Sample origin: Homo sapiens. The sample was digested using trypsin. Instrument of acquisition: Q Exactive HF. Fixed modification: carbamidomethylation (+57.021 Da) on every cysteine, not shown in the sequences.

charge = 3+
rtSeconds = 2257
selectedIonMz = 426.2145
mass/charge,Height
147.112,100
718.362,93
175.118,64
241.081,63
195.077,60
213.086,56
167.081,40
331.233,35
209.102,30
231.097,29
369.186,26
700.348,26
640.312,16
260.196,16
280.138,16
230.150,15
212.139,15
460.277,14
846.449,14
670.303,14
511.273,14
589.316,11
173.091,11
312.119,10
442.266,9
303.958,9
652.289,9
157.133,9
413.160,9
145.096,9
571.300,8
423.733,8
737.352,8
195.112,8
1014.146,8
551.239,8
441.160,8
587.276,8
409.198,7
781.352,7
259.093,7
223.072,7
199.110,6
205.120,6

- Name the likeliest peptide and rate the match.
  EEATKEEEAIK
Match confidence: 0.99

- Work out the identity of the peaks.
  y1 (147.112), y6 (718.362), b2-H2O (241.081), y3 (331.233), a2 (231.097), y6-H2O (700.348), y2 (260.196), b5 2+ (280.138), int TK (230.150), int TK-H2O (212.139), y4 (460.277), y7 (846.449), b6-H2O (670.303), y5 (589.316), int AT (173.091), b3-H2O (312.119), y4-H2O (442.266), b4-H2O (413.160), int AT-CO (145.096), y5-H2O (571.300), y7 2+ (423.733), b2 (259.093)

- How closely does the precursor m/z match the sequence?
  With a calculated m/z of 426.2138, the error comes to +1.8 ppm.

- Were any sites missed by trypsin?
  Yes, 1; the enzyme did not cut after K5.

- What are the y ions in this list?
  y1, y2, y3, y4, y5, y6 and y7.

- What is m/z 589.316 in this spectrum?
  m/z 589.316 is assigned as y5, that is, the last 5 residues (EEAIK), charge 1+.